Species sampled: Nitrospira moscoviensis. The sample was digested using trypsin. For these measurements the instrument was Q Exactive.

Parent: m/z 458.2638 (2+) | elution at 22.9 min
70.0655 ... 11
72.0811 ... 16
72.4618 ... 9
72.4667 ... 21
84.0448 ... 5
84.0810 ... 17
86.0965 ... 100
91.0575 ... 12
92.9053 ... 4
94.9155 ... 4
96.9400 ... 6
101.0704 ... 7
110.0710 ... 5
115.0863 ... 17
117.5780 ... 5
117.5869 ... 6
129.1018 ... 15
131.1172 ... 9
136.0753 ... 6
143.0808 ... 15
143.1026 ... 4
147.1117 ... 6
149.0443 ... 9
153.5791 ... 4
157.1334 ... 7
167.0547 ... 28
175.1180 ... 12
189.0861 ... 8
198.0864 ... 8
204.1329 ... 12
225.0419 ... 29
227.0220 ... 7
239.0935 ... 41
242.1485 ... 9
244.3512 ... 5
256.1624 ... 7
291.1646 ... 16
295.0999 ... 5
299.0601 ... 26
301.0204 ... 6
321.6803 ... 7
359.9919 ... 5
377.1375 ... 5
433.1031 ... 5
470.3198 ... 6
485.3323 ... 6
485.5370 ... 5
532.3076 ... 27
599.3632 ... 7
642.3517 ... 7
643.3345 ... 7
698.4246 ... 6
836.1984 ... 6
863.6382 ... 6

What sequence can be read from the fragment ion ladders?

The precursor m/z of 458.2638 at charge 2+ translates to a neutral mass of 914.513 Da.

For the y series, read from the C-terminus and start from water plus a proton (19.018):
y1 147.1117: +128.0939 = K
y2 204.1329: +57.0212 = G
y3 291.1646: +87.0317 = S
y? 532.3076: +241.1430 = perhaps L/I + Q (order unknown)
Subtract the last y ion from the whole peptide (MH+): 383.21 = an unresolved gap

In the b series, reading runs from the N-terminus and begins at a proton (1.007):
b2 143.0808: +142.0735 = tentatively A + A
b3 256.1624: +113.0816 = L/I

The complement of y 532.3076 lies 128.06 from b 256.1624: Q

From these steps alone: [142.0735 Da]LQ[241.1430 Da]SGK. Mass does not tell L from I, so L stands for either.

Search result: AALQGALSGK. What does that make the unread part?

142.0735 = AA (calculated 142.074)
241.1430 = GAL (calculated 241.143)
Whole peptide: calculated 914.519 Da, measured 914.513.

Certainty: firm
Fragment annotation: y1 (147.1117) | y2 (204.1329) | y3 (291.1646) | y6 (532.3076) | b2 (143.0808) | b3 (256.1624) | y1-H2O (129.1018) | y7-H2O (642.3517) | y7-NH3 (643.3345) | y7-H2O++ (321.6803) | a2 (115.0863) | int GAL (242.1485) | imm(Q-NH3) (84.0448) | imm(K-NH3) (84.0810) | imm(L/I) (86.0965) | imm(Q) (101.0704)